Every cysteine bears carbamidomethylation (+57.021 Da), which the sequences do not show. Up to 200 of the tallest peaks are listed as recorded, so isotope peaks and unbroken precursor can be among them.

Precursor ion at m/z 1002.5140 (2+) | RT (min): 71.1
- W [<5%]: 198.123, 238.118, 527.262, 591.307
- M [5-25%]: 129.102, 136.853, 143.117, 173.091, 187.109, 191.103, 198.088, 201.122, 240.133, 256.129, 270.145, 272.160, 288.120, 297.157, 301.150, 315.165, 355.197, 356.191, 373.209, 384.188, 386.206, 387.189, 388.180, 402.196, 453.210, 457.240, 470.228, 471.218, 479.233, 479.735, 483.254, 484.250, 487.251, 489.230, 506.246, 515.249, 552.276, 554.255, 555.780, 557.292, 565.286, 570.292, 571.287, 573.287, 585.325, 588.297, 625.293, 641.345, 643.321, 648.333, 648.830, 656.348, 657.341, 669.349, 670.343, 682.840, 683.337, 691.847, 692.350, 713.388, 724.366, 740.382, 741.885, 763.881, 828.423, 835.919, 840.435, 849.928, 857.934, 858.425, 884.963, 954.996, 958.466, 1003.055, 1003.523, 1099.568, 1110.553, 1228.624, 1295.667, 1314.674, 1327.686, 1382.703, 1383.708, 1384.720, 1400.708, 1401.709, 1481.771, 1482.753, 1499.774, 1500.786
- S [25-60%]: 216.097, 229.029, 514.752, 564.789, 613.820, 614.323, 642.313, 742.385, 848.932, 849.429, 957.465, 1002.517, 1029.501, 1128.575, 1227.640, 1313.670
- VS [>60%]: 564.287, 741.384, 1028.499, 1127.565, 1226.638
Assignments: y2 191.103, b3 386.206, b4 457.240, b5 571.287, b6 642.313, b7 741.384, b8 828.423, b9 957.465, b10 1028.499, b10^2 514.752, b11 1127.565, b11^2 564.287, b12 1226.638, b12^2 613.820, b13 1313.670, b13^2 657.341, b14 1400.708, b15 1499.774, b17^2 857.934, y2-H2O 173.091, y3-H2O 272.160, y4-H2O 373.209, y5-H2O 487.251, b2-H2O 240.133, b5-NH3 554.255, b6-NH3 625.293, b7-NH3 724.366, b10-NH3^2 506.246, b11-NH3 1110.553, b11-NH3^2 555.780, b13-H2O 1295.667, b13-H2O^2 648.333, b14-H2O 1382.703, b14-H2O^2 691.847, b15-H2O 1481.771, b15-NH3 1482.753, b17-H2O^2 848.932, b17-NH3^2 849.429, a6 614.323, a11 1099.568, precursor^2 1002.517, int(VS) 187.109, int(NT-H2O) 198.088, int(TV) 201.122, int(NT) 216.097, int(SEA) 288.120, int(VNT-H2O) 297.157, int(SVN) 301.150, int(VNT) 315.165, int(ANAV) 356.191, int(AVSE) 387.189, int(SSVN) 388.180, int(SVNT) 402.196, b11^2 iso1 564.789, b11^2 iso2 565.286, b6 iso1 643.321, b13-H2O^2 iso1 648.830, b14-H2O^2 iso1 692.350, b7 iso1 742.385, b17-NH3^2 iso1 849.928, b9 iso1 958.466, b10 iso1 1029.501, b11 iso1 1128.575, b12 iso1 1227.640, b13 iso1 1314.674, b14-H2O iso1 1383.708, b14-H2O iso2 1384.720, b14 iso1 1401.709, b15 iso1 1500.786
Best hit: KEQANAVSEAVVSSVNTVAT, 0.99
Calculated monoisotopic mass: 2003.0171 Da; Cleavages seen: 15 of 19; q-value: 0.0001; Stretches of unproven order: K1-Q3, N16-T17, A19-T20

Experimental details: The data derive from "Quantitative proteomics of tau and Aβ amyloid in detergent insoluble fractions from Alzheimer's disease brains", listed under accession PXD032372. Sample organism: Homo sapiens. 1% sarkosyl extraction of frontal cortex, 100,000g pellet, trypsin or Lys-N digestion, stable isotope labelled standards, label-free LC-MS/MS on Orbitrap. Sample conditions: material: frontal cortex; clinical group: Alzheimer's disease. Digestion: Lys-N. Spectra were acquired by HCD fragmentation; the instrument was Orbitrap Eclipse.